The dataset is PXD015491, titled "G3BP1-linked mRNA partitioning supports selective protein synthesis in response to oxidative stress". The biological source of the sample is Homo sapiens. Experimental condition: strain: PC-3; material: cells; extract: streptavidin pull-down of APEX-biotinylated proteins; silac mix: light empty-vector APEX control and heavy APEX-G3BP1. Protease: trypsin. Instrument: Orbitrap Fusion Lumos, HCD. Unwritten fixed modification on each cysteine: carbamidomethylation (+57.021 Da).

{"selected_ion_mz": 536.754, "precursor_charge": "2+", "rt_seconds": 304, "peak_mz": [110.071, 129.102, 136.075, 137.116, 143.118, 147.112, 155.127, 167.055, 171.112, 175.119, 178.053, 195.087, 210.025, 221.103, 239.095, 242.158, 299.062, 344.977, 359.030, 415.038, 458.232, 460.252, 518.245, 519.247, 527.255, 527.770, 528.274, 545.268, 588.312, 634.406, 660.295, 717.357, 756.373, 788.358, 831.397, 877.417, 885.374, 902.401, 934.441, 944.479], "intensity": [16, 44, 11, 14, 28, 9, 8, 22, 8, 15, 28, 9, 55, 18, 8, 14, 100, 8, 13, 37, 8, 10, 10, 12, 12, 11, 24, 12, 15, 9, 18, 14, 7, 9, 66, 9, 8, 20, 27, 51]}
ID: GLNQDSTDSK(+8) [0.99]
Modified residues: a heavy SILAC label on K10
Molecular formula: C35[13C]6H69N11[15N]2O20
Theoretical neutral mass: 1071.4924 Da
Backbone bonds with an ion: 7 of 9
Observed mass: 1071.493 Da
Ions assigned:
155.127,y1+
242.158,y2+
458.232,y4+
545.268,y5+
660.295,y6+
788.358,y7+
902.401,y8+
171.112,b2+
137.116,y1-H2O+
527.255,y5-H2O+
885.374,y8-NH3+
143.118,a2+